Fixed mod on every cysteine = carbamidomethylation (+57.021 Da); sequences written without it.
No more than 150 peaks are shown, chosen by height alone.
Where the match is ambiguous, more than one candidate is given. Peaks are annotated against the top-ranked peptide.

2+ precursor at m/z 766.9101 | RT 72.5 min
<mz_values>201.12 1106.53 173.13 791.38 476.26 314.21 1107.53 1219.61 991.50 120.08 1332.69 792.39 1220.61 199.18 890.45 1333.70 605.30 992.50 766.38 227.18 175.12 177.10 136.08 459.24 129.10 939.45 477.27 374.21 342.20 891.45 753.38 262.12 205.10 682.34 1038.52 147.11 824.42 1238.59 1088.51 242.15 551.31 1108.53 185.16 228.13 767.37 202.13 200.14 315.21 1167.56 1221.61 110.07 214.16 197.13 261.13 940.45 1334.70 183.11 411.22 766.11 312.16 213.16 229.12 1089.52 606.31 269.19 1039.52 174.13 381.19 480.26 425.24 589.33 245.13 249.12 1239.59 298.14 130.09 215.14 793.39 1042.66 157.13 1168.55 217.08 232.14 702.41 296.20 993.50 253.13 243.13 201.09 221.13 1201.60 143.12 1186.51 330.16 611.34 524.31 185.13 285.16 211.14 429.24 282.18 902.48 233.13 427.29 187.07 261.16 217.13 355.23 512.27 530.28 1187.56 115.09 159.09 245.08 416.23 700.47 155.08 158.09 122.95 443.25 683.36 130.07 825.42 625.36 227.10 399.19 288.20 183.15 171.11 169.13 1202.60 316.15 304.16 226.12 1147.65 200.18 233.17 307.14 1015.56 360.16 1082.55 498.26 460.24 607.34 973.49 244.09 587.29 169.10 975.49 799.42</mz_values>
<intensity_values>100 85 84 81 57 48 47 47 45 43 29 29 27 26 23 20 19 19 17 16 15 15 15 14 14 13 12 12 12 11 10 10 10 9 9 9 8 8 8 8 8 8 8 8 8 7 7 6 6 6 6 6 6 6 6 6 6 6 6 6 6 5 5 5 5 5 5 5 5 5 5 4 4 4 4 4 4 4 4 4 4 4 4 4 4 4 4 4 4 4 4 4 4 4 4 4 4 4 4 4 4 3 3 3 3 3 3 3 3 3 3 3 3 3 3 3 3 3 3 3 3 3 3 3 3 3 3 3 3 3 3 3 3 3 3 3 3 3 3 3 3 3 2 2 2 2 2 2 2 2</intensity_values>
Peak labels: y1 175.12, y2 232.14, y4 476.26, y5 605.30, y6 791.38, y7 890.45, y8 991.50, y9 1106.53, y10 1219.61, y11 1332.69, b2 201.12, b3 314.21, b4 427.29, y1-NH3 158.09, y4-NH3 459.24, y5-H2O 587.29, y8-H2O 973.49, y9-H2O 1088.51, y10-H2O 1201.60, b2-H2O 183.11, b3-H2O 296.20, b5-H2O 524.31, b6-H2O 625.36, a2 173.13, int FG-CO 177.10, int VL-CO 185.16, int LI-CO 199.18, int FG 205.10, int VL 213.16, int DT 217.08, int PF-CO 217.13, int EP 227.10, int LI 227.18, int ID 229.12, int PF 245.13, int DTV-H2O 298.14, int IDT-H2O 312.16, int DTV 316.15, int IDT 330.16, int LID 342.20, int IDTV 429.24, int LIDT 443.25, immonium F 120.08, immonium W 159.09, a2 isotope 174.13, int LI-CO isotope 200.18, b2 isotope 202.13, b3 isotope 315.21, y4-NH3 isotope 460.24, y4 isotope 477.27, y5 isotope 606.31, y6 isotope 792.39, y6 2nd isotope 793.39, y7 isotope 891.45, y8 isotope 992.50, y8 2nd isotope 993.50, y9-H2O isotope 1089.52, y9 isotope 1107.53, y9 2nd isotope 1108.53, y10-H2O isotope 1202.60, y10 isotope 1220.61, y10 2nd isotope 1221.61, y11 isotope 1333.70, y11 2nd isotope 1334.70
Peptide matches:
#1 TVLIDTVWEPFGR	high, 99%
Formula: C72H109N17O20
Precursor error: +1.4 ppm
Intensity explained: 72%
Cleavages seen: 10 of 12
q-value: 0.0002
Residues the ladder does not order: T1-V2, P10-F11

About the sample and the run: Digestion enzyme: trypsin. Fragmentation: HCD; instrument: Orbitrap Exploris 480.